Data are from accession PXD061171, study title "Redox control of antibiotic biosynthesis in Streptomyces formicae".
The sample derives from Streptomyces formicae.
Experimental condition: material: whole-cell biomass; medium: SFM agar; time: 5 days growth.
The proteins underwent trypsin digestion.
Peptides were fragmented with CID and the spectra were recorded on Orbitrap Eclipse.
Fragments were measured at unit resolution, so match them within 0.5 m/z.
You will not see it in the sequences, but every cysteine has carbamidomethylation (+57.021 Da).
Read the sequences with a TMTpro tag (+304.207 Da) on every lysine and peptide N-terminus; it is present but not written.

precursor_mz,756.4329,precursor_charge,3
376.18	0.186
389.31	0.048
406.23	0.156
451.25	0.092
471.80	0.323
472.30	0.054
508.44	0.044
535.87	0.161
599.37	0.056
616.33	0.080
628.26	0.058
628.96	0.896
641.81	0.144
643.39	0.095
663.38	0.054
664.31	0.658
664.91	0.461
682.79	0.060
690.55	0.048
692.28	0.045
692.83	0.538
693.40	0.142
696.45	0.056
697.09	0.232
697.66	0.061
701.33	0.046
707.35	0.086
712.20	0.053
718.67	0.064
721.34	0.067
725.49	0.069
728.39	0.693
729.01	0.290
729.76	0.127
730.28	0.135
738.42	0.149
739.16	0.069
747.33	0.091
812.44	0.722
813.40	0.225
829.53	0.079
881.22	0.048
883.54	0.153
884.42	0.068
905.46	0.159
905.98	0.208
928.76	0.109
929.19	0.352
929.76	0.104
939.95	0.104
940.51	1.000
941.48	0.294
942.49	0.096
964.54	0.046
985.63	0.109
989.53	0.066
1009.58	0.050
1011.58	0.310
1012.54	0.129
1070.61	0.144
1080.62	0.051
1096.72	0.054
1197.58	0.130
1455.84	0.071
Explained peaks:
y9+	940.51
b9++	628.96
y7+	812.44
b12++	728.39
b10++	664.31
b11++	692.83
b7++	471.80
y10+	1011.58
y9+ iso1	941.48
y7+ iso1	813.40
b1+	376.18
b8++	535.87
y8+	883.54
b8+	1070.61
b5+	730.28
y11+	1197.58
y10+ iso1	1012.54
b16++	939.95
b4+	643.39
y5+	616.33
b6+	829.53
b12+	1455.84
y8+ iso1	884.42
b17++	989.53
y12++	663.38
y3+	389.31
Putative peptide: APGISVLQWAGAPVQVVDR
Match confidence: 99%
Elemental formula: C97[13C]7H168N26[15N]2O28; Calculated mass: 2266.2758 Da; Precursor error: +0.5 ppm; Explained intensity: 64%; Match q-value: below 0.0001; Protein match: High-affinity leucine-specific transport system, periplasmic binding protein LivK (KY5_7736, A0A291QMN8); Organism: Streptomyces formicae; Observed mass: 2266.277 Da; Order taken from the database: P2-I4, P13-V14, Q15-V16, D18-R19